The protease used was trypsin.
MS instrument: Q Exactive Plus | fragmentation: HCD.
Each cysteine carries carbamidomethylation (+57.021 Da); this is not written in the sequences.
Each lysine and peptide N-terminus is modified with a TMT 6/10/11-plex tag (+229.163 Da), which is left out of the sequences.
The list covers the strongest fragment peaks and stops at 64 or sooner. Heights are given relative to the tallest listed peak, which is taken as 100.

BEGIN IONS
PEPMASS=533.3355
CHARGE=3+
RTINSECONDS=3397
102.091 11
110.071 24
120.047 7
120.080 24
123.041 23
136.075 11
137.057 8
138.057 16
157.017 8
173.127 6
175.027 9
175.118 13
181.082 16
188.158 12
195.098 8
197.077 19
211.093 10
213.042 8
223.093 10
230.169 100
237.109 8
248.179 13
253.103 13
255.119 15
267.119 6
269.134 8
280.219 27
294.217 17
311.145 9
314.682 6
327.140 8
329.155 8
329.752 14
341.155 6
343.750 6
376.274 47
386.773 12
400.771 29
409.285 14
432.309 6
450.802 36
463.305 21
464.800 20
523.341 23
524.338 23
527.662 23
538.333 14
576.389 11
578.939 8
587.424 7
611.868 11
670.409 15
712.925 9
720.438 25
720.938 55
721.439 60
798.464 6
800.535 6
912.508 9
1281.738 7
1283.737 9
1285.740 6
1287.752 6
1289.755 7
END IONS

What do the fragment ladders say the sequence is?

The precursor ion (m/z 533.3355, charge 3+) has a neutral mass of 1596.985 Da.

Stepping through the y ions from the C-terminus, beginning from water plus a proton (19.018):
y1 376.274: +357.256 = K(+229.16)
y2 523.341: +147.067 = F
y3 670.409: +147.068 = F
y4 798.464: +128.055 = Q
y5 912.508: +114.044 = N
The gap from the last y ion to the whole peptide (MH+) is 685.48, which corresponds to a gap consistent with K(+229.16) + V, after taking off the terminal +229.16

b ladder as read from the N-terminus, with a proton (1.007) as the base:
b1 587.424: +586.417 = K(+229.16) with the terminal +229.16
b3 800.535: +213.111 = a gap consistent with G + R, or N + V

Across the two ladders, b 587.424 to the complement of y 912.508: 99.07 = V

Match: KVNQFFK, calculated mass 1596.996 Da.

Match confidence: 99%
Ions assigned: 120.080: immonium F; 230.169: tag ion; 294.217: b1 2+; 343.750: b2 2+; 376.274: y1; 400.771: b3 2+; 464.800: b4 2+; 523.341: y2; 527.662: parent-NH3 3+; 538.333: b5 2+; 587.424: b1; 611.868: b6 2+; 670.409: y3; 798.464: y4; 800.535: b3; 912.508: y5